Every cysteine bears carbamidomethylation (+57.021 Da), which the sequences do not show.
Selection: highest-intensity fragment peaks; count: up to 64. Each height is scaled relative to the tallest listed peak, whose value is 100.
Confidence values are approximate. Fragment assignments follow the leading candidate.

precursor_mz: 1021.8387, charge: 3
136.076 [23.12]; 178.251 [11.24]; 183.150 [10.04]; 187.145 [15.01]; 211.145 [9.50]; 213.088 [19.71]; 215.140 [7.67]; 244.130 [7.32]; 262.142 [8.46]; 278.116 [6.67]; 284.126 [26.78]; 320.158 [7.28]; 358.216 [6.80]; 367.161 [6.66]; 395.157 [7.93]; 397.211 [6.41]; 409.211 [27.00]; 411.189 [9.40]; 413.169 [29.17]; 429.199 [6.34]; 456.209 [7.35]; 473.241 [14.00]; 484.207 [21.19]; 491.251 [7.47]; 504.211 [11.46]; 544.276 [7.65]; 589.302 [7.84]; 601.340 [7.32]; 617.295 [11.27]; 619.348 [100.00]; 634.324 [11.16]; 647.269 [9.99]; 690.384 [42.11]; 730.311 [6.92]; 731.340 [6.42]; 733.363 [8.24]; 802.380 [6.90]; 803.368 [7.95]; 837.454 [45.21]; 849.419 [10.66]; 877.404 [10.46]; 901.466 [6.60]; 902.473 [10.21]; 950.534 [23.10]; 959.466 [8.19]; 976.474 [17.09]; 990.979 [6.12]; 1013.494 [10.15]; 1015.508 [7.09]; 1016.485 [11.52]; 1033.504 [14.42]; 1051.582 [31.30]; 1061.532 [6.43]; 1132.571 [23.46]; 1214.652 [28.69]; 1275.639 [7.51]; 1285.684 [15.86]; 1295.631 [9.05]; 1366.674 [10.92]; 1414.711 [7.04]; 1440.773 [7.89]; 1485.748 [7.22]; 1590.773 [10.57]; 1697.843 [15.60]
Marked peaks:
y2 +DK 262.142
y3 +F 409.211
y5 +PL 619.348
y6 +A 690.384
y7 +F 837.454
y8 +L 950.534
y9 +T 1051.582
y10 +Y 1214.652
y11 +A 1285.684
y12 +E 1414.711
y13 +A 1485.748
y15 +PD 1697.843
y15^2+ 849.419
b3 +SGV 244.130
b6 +YNL 634.324
b9 +DAG 877.404
b10 +V 976.474
b11 +G 1033.504
b12 +V 1132.571
b13 +Y 1295.631
b14 +A 1366.674
y5-H2O 601.340
b5-NH3 504.211
b6-NH3 617.295
b7-H2O 731.340
b8-H2O 802.380
b8-NH3 803.368
b11-NH3 1016.485
int PL-CO 183.150
int TL-CO 187.145
int PL 211.145
int PD 213.088
int TL 215.140
int YN 278.116
int APD 284.126
int PLF 358.216
int PDAE 413.169
int PLFD 473.241
int PDAEA 484.207
int PDAEAY 647.269
Imm-Y 136.076
Leading candidate: SGVYNLDAGVGVYAPDAEAYTLFAPLFDK
Conf.: 99%
Molecular formula: C143H207N31O44; Monoisotopic mass: 3062.4913 Da; Observed mass: 3062.494 Da; Residues the ladder does not order: S1-V3, Y4-L6, D7-G9, P15-D16, P25-L26, D28-K29

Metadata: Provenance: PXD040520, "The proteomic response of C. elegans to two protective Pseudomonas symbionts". Sample species: Caenorhabditis elegans. Sample conditions: material: whole body; genotype: wild type; treatment: Pseudomonas lurida MYb11; time: 12 h post L4 (young adult); medium: peptone-free medium plates. Proteolysis was carried out with trypsin. Run on Orbitrap Fusion Lumos, fragmented with HCD.